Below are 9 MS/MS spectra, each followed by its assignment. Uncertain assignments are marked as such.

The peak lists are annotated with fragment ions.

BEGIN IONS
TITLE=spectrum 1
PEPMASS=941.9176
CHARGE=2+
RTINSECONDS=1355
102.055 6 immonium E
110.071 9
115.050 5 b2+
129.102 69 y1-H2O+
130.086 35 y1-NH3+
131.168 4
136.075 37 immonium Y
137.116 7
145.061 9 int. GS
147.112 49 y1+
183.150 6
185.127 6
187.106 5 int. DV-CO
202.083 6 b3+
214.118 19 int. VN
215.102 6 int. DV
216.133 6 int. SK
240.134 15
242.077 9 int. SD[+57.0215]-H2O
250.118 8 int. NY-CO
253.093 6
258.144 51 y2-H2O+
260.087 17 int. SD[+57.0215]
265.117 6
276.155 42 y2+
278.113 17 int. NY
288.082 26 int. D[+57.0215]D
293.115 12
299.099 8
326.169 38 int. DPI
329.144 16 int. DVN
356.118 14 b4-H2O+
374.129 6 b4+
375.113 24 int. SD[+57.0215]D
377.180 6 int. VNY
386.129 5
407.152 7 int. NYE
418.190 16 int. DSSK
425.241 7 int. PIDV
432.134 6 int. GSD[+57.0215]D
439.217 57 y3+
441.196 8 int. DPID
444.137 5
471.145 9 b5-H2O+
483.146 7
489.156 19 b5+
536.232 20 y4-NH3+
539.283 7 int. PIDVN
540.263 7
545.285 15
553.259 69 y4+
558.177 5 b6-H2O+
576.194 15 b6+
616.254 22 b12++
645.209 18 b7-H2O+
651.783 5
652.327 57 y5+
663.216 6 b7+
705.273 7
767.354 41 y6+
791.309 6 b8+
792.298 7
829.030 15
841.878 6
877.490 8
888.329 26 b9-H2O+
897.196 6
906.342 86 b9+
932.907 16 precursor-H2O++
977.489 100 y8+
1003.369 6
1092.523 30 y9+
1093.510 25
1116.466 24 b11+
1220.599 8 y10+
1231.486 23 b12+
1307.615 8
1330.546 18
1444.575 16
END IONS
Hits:
1) GGSD[+57.0215]DSSKDPIDVNYEK (prob. 60%)
2) [+57.0215]-GGSDDSSKDPIDVNYEK (prob. 15%)
3) another sequence or form (prob. 25%)
Positional isomers that this scan does not fully resolve.

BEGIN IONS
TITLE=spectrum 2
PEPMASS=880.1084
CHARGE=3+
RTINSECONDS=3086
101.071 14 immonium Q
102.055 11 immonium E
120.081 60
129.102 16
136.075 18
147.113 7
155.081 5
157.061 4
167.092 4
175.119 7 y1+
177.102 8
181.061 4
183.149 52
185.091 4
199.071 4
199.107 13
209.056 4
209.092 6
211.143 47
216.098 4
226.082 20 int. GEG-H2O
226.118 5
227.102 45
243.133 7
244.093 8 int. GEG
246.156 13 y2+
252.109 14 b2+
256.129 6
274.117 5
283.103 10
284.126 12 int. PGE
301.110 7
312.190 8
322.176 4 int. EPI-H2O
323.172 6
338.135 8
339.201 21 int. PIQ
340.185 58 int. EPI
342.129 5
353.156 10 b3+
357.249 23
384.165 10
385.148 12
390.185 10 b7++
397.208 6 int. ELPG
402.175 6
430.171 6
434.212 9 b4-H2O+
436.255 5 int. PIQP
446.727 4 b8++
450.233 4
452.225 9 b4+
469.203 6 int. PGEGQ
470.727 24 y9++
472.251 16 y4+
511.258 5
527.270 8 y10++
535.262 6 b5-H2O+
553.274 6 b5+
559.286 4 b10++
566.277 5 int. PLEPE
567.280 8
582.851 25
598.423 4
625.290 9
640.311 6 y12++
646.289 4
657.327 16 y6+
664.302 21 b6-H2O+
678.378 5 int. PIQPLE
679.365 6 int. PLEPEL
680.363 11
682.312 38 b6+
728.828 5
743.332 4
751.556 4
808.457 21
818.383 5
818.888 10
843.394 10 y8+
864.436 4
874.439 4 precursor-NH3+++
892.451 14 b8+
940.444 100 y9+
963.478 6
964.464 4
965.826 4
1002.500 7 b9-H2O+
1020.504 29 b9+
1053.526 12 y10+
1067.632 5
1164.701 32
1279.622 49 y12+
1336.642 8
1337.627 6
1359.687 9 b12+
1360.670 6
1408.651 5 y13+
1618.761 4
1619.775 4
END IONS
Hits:
1) GH[+57.0215]TVTEPIQPLEPELPGEGQPEAR (prob. 50%)
2) [+57.0215]-GHTVTEPIQPLEPELPGEGQPEAR (prob. 20%)
3) another sequence or form (prob. 30%)
Positional isomers that this scan does not fully resolve.

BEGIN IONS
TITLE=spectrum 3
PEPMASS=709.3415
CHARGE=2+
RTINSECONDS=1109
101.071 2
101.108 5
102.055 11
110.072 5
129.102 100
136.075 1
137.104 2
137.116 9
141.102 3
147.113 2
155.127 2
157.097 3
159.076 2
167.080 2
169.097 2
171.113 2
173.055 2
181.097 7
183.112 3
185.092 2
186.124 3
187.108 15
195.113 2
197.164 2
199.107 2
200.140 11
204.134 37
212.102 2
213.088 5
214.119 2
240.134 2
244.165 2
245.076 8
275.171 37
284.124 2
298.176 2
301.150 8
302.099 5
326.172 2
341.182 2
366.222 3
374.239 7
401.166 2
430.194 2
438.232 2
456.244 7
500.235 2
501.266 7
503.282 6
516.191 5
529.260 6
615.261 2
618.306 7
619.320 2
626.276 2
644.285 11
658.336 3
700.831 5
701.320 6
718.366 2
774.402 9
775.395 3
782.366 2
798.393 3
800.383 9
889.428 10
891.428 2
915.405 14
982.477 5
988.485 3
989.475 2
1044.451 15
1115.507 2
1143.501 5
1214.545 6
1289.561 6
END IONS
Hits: unknown

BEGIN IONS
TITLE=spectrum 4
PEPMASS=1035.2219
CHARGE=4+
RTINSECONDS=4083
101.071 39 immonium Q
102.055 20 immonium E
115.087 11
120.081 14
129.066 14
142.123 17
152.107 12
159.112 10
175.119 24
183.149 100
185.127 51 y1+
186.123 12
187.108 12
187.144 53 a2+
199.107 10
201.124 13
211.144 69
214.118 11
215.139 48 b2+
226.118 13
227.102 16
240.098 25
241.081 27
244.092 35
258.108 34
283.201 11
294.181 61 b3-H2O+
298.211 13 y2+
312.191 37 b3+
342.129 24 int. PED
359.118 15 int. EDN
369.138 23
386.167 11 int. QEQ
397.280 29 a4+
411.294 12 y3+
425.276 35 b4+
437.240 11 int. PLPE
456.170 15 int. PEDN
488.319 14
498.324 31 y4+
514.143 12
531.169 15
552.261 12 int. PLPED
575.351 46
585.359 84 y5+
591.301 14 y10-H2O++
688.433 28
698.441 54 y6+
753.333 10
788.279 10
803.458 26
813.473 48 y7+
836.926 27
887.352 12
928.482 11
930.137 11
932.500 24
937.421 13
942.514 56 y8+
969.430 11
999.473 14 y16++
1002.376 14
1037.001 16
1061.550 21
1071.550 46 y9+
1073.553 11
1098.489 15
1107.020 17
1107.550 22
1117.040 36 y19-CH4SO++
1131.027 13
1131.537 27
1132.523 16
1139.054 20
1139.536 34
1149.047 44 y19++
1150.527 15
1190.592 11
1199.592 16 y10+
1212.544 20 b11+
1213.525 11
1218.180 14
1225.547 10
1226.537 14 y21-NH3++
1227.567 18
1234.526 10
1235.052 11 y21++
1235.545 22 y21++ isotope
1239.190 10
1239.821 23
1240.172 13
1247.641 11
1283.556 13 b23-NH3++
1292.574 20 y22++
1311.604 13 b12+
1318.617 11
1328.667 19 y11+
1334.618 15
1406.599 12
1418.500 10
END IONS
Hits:
1) LTPLPEDNSMNVDQDGDPSDR[+10.0083]M[+15.9949]EVQEQEEDISSLIR[+10.0083] (prob. 98%)
PTMs: a heavy SILAC label on R21, oxidation on M22 and a heavy SILAC label on R36; Chemical formula: C155[13C]12H269N39[15N]8O70S2; Cleavages seen: 20 of 35; From protein: DNA-dependent protein kinase catalytic subunit (PRKDC, P78527); Residues the ladder does not order: L1-T2, P5-N11, D13-Q14, G16-D17, P18-D20, R21-Q25

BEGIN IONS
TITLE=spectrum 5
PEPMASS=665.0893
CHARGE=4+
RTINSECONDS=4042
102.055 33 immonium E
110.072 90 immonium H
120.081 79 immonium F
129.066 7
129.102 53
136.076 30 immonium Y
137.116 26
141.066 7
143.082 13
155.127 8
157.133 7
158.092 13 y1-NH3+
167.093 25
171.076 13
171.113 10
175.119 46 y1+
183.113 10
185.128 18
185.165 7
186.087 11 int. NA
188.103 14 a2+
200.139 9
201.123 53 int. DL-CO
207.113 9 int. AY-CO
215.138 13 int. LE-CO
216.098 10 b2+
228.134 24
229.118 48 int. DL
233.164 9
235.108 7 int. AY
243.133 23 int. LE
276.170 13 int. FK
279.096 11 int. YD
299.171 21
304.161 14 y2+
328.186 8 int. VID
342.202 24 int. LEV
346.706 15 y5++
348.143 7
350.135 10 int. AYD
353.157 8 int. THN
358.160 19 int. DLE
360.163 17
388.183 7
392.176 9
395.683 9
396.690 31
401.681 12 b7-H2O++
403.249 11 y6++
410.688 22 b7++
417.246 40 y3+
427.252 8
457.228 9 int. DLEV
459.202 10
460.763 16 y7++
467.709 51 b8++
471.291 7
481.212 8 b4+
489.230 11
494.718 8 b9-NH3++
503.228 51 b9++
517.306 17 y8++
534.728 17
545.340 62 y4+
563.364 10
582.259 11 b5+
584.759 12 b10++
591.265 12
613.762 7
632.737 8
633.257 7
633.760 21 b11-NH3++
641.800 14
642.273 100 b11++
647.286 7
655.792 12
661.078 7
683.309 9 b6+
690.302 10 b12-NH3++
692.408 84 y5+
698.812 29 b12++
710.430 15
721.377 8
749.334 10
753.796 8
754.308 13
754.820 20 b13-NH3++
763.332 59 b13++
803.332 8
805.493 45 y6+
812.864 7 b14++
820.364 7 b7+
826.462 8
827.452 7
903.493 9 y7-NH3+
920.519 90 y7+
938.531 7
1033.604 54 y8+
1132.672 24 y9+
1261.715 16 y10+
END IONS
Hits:
1) NTH[+57.0215]ATTHNAYDLEVIDIFKIER (prob. 45%)
2) [+57.0215]-NTHATTHNAYDLEVIDIFKIER (prob. 20%)
3) another sequence or form (prob. 35%)
Positional isomers that this scan does not fully resolve.

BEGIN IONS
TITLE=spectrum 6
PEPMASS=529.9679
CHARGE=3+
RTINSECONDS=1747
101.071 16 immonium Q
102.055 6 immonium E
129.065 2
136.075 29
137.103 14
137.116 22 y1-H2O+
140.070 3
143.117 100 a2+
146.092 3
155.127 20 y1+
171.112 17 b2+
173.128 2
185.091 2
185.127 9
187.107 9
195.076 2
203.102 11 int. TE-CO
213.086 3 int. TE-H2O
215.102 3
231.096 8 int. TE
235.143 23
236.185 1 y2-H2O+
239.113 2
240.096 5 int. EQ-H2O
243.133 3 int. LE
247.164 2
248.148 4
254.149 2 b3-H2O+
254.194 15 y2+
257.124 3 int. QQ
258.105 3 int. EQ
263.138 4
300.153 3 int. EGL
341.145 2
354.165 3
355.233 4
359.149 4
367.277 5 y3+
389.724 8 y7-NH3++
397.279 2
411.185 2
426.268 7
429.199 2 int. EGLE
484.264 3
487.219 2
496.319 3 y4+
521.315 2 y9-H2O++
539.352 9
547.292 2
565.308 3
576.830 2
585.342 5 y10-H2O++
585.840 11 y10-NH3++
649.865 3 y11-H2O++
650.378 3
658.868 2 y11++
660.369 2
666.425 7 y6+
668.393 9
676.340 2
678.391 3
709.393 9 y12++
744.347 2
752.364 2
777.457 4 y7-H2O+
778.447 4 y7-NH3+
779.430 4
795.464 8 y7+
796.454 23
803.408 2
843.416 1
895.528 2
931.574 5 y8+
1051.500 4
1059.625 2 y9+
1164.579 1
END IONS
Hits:
1) GITEQQK[+8.0142]EGLEIVK[+8.0142] (prob. 99%)
PTMs: a heavy SILAC label on K7 and a heavy SILAC label on K14; Chemical formula: C56[13C]12H118N14[15N]4O24; Cleavages seen: 10 of 13; From protein: X-ray repair cross-complementing protein 5 (XRCC5, P13010); Residues the ladder does not order: G1-I2, E4-Q5, G9-L10

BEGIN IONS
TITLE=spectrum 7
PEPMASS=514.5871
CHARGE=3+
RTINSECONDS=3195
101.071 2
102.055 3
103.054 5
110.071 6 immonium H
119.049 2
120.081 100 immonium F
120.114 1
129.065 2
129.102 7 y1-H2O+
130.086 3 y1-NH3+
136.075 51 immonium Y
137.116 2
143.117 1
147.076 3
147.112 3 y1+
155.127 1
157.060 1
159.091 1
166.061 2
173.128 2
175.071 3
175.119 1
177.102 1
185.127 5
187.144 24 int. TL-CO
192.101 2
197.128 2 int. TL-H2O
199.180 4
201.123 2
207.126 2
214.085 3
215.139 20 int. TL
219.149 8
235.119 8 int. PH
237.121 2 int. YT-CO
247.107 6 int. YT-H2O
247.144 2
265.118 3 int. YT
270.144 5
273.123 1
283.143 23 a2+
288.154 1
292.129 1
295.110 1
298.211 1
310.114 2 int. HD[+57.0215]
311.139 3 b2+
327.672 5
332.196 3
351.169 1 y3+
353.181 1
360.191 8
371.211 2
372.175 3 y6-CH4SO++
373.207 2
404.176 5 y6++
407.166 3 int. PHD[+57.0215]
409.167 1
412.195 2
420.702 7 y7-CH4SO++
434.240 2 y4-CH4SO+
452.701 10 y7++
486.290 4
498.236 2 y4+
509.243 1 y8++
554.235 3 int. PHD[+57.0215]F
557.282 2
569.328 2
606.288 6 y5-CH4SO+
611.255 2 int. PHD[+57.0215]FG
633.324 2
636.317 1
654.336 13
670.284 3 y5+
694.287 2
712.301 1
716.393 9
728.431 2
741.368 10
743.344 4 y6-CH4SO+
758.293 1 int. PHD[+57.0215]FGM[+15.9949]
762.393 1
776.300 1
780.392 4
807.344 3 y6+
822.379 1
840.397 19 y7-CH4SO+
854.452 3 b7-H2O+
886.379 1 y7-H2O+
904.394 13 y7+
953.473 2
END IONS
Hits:
1) FYTLIPHD[+57.0215]FGM[+15.9949]K (prob. 70%)
2) another sequence or form (prob. 30%)

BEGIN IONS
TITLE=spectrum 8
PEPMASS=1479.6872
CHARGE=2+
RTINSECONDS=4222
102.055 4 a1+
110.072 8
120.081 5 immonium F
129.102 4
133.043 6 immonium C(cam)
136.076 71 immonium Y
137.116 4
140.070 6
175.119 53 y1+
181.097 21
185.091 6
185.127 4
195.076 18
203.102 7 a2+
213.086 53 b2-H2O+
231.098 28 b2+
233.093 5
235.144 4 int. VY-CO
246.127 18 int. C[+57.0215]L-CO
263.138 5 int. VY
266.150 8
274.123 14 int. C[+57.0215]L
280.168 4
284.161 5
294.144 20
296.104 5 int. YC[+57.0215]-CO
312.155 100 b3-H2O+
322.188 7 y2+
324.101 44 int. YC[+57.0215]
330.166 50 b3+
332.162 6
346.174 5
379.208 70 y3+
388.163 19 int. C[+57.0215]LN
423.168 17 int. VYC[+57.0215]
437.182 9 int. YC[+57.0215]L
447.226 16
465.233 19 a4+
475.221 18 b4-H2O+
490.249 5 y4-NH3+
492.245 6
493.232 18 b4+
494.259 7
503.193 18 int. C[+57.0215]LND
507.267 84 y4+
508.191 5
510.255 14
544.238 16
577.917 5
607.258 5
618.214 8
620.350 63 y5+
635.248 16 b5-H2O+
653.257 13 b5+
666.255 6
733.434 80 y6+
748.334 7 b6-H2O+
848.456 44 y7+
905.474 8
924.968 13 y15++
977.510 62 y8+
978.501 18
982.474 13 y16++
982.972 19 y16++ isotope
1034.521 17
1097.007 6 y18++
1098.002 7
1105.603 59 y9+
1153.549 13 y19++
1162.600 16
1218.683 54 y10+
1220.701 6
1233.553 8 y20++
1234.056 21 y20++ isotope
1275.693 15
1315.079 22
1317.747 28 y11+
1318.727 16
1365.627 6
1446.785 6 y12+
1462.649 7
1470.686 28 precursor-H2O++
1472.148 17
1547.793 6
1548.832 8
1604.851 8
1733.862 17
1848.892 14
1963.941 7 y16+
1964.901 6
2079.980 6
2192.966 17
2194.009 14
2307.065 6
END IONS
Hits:
1) ETVYC[+57.0215]LNDDD[+57.0215]ETEVLKEDIIQGFR (prob. 25%)
2) ETVYC[+57.0215]LNDDDE[+57.0215]TEVLKEDIIQGFR (prob. 20%)
3) ETVYC[+57.0215]LNDDDETE[+57.0215]VLKEDIIQGFR (prob. 20%)
4) another sequence or form (prob. 35%)
Positional isomers that this scan does not fully resolve.

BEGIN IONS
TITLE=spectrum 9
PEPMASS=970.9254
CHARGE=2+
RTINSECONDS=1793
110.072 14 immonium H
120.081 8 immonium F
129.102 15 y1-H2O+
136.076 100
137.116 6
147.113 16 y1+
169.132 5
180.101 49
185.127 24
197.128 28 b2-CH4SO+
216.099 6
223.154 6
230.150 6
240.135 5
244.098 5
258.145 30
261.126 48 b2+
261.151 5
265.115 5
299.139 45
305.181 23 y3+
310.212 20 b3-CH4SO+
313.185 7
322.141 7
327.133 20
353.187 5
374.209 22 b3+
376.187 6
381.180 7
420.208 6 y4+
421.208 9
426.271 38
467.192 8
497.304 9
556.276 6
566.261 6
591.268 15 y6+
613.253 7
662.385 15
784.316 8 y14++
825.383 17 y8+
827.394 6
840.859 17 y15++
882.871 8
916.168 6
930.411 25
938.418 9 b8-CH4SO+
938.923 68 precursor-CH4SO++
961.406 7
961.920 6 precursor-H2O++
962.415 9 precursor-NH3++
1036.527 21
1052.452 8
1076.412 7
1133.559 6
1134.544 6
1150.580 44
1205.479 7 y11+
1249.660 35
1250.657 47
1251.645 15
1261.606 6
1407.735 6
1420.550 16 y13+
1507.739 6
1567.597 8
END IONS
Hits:
1) IM[+15.9949]LFTNEDNPHGNDSAK + a sodium ion in place of a proton (+21.982 Da) (site open) (prob. 90%)
From protein: X-ray repair cross-complementing protein 6 (XRCC6, P12956)

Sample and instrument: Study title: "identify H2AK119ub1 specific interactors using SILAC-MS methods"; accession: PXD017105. Sample: Homo sapiens. Sample details: strain: HEK293T; material: nuclear extract pull-down; extract: mononucleosome pull-down, in-gel digest; bait: H2AK119ub1 mononucleosome and unmodified H2A mononucleosome mixed. Protease: trypsin. The spectra come from Q Exactive, and fragmentation was by HCD.